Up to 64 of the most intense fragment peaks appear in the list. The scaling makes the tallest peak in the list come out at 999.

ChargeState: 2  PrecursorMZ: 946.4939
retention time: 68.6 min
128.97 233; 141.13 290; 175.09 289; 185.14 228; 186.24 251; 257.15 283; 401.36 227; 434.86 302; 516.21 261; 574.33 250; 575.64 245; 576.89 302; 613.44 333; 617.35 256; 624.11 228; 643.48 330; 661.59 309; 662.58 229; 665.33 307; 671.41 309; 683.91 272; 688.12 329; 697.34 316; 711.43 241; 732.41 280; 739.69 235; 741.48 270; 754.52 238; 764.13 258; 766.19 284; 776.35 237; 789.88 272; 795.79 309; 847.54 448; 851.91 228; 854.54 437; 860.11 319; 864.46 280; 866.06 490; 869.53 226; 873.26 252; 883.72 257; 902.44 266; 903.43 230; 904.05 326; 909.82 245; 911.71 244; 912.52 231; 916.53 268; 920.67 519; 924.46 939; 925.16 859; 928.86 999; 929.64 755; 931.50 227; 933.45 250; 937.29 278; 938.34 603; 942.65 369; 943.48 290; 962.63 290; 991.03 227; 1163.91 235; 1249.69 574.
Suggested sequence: KNDE(cam)VSSLDAFLDLIR
Reliability: unlikely, 35%
Competing matches: KND(cam)EVSSLDAFLDLIR (unlikely, 15%); K(cam)NDEVSSLDAFLDLIR (unlikely, 10%)
Observed mass: 1890.973 Da
Peak identities, taking the likeliest candidate:
938.34  p-NH3^2
1249.69  y11
847.54  y7
643.48  b5
962.63  y8
175.09  y1
516.21  y4 or a4
776.35  y6
401.36  y3

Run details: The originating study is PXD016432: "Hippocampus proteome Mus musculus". Source organism: Mus musculus. Protein cleavage by trypsin. MS2 spectra: HCD, acquired on Orbitrap Fusion ETD. Expect fragment mass errors of up to 0.5 m/z.